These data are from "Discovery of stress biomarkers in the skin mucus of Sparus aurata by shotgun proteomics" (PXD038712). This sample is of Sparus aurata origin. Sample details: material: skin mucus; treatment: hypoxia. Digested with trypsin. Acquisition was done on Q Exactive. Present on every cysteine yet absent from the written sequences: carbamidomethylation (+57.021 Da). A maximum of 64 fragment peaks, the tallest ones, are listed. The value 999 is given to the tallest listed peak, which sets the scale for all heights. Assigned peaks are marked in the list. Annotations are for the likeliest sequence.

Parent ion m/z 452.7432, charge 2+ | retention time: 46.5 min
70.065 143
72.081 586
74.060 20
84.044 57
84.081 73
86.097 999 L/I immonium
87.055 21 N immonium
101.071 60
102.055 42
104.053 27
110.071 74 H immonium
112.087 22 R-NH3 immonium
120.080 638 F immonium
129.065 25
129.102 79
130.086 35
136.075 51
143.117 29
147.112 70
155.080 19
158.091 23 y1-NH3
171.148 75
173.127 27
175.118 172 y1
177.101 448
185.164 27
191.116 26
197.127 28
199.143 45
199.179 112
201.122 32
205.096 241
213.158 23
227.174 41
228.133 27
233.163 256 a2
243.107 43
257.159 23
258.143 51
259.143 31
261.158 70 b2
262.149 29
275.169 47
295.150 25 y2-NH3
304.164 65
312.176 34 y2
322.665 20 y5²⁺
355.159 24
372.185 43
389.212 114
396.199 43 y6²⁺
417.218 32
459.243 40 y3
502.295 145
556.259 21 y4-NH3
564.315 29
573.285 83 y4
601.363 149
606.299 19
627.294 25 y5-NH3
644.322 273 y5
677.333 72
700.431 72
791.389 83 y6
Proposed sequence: LFANFHR
Match confidence: confident
Modifications: none | Elemental formula: C43H61N13O9 | Calculated mass: 903.4715 Da | Bonds covered: 6 of 6 | Protein: Phosphatidylinositol transfer protein alpha isoform (PITPNA, A0A671Y4W1) | Location: 214-220 | Organism: Sparus aurata | Precursor neutral mass: 903.472 Da | Stretches of unproven order: none
Another precursor seems to contribute: GFVVINQK, charge 2, m/z 452.77; its peaks: y1 = 147.112, b2 = 205.096, y2 = 275.169, b3 = 304.164, y3 = 389.212, y4 = 502.295, y5 = 601.363, y6 = 700.431